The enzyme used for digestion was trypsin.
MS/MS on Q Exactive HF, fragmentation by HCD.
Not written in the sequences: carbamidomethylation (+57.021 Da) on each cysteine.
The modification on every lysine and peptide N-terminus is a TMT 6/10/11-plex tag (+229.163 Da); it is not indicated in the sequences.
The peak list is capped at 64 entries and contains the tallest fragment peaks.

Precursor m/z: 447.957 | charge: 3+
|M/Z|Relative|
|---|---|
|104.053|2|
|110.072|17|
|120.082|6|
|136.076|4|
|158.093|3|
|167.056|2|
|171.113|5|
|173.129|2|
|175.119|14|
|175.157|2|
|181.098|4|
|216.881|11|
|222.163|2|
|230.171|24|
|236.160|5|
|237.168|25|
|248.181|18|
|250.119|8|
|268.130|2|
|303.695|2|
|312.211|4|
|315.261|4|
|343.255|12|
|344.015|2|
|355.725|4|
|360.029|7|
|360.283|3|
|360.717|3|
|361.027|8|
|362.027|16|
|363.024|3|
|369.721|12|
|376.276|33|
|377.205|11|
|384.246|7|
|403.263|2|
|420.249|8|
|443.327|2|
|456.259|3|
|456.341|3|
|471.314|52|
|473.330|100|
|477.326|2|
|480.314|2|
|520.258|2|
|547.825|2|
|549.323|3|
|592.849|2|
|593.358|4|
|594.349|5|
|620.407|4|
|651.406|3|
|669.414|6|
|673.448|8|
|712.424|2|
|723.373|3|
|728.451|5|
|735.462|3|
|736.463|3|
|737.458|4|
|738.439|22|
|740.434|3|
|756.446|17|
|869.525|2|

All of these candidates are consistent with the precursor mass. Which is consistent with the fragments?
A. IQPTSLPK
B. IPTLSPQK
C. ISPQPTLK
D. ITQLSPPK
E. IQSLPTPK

IQPTSLPK, choice A. Match counts for b and y ions: 9 for A, 2 for B, 2 for C, 5 for D and 6 for E.

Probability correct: 99%
Assignments: 376.276 (y1+), 473.330 (y2+), 237.168 (y2++), 673.448 (y4+), 343.255 (b1+), 471.314 (b2+), 669.414 (b4+), 756.446 (b5+), 869.525 (b6+), 651.406 (b4-H2O+), 738.439 (b5-H2O+), 315.261 (a1+), 728.451 (a5+), 230.171 (intact tag)